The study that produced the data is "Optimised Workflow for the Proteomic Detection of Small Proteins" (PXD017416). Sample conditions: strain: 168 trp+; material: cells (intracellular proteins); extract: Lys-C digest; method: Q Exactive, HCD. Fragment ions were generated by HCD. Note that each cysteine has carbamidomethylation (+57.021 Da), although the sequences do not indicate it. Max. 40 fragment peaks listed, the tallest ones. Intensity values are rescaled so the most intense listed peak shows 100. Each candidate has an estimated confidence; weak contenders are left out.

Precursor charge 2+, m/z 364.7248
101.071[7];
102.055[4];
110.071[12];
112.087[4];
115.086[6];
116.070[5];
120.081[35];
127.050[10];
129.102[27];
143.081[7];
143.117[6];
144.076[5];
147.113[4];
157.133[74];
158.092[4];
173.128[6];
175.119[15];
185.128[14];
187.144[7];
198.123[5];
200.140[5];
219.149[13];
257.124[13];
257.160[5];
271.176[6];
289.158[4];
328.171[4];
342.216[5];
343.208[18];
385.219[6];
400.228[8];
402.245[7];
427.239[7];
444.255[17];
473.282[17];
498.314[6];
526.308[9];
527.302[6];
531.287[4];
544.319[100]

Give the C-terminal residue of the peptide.
Arginine (R)

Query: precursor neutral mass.
Computed: 727.435 Da. Method: (m/z − 1.00728) × 2.

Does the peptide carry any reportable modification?
No, none to report.

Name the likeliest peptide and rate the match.
AIAANIR
Confidence: 98%

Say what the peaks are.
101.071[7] none;
102.055[4] none;
110.071[12] none;
112.087[4] Imm-R-NH3;
115.086[6] int(AA-CO);
116.070[5] none;
120.081[35] none;
127.050[10] none;
129.102[27] none;
143.081[7] int(AA);
143.117[6] none;
144.076[5] none;
147.113[4] none;
157.133[74] a2;
158.092[4] y1-NH3;
173.128[6] none;
175.119[15] y1;
185.128[14] b2;
187.144[7] none;
198.123[5] none;
200.140[5] none;
219.149[13] none;
257.124[13] int(AAN);
257.160[5] none;
271.176[6] y2-NH3;
289.158[4] none;
328.171[4] none;
342.216[5] none;
343.208[18] none;
385.219[6] y3-NH3;
400.228[8] none;
402.245[7] y3;
427.239[7] none;
444.255[17] none;
473.282[17] y4;
498.314[6] none;
526.308[9] none;
527.302[6] none;
531.287[4] none;
544.319[100] y5

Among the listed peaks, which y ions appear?
y1, y3, y4 and y5.

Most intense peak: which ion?
m/z 544.319 = y5; the last 5 residues (AANIR), charge 1+.

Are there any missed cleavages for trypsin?
There are none.